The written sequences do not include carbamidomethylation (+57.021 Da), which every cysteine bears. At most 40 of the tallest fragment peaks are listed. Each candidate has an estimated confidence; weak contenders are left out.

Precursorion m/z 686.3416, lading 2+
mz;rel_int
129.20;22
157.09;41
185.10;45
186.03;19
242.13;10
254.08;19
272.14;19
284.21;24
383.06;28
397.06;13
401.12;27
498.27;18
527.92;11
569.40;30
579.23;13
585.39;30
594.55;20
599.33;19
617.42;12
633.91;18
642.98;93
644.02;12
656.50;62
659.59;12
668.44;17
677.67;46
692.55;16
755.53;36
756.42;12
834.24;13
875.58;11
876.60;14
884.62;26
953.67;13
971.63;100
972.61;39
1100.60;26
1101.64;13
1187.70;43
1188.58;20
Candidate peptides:
1. SPSESEVSATLHK (confidence 0.99)
PTMs: none; Chemical formula: C57H94N16O23; Monoisotopic mass: 1370.6678 Da; Precursor error: +0.6 ppm; Share of listed intensity explained: 80%; Cleavages seen: 11 of 12; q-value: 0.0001; Order not shown by the fragments: H12-K13
Peak identities: 284.21: y(2) +HK; 397.06: y(3) +L; 498.27: y(4) +T; 569.40: y(5) +A; 656.50: y(6) +S; 755.53: y(7) +V; 884.62: y(8) +E; 971.63: y(9) +S; 1100.60: y(10) +E; 1187.70: y(11) +S; 594.55: y(11)++; 642.98: y(12)++ +P; 185.10: b(2) +SP; 272.14: b(3) +S; 401.12: b(4) +E; 617.42: b(6) +SE; 129.20: y(1)-H2O; 254.08: b(3)-H2O; 383.06: b(4)-H2O; 599.33: b(6)-H2O; 157.09: a(2); 677.67: prec-H2O++; 756.42: y(7) M+1; 972.61: y(9) M+1; 1101.64: y(10) M+1; 1188.58: y(11) M+1

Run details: Taxonomy: Methylorubrum extorquens PA1. Sample conditions: strain: PA1; material: bacterial cells. For digestion, trypsin was used. Mass spectrometer Orbitrap Fusion, fragmentation HCD. Fragments were measured at unit resolution, so match them within 0.5 m/z.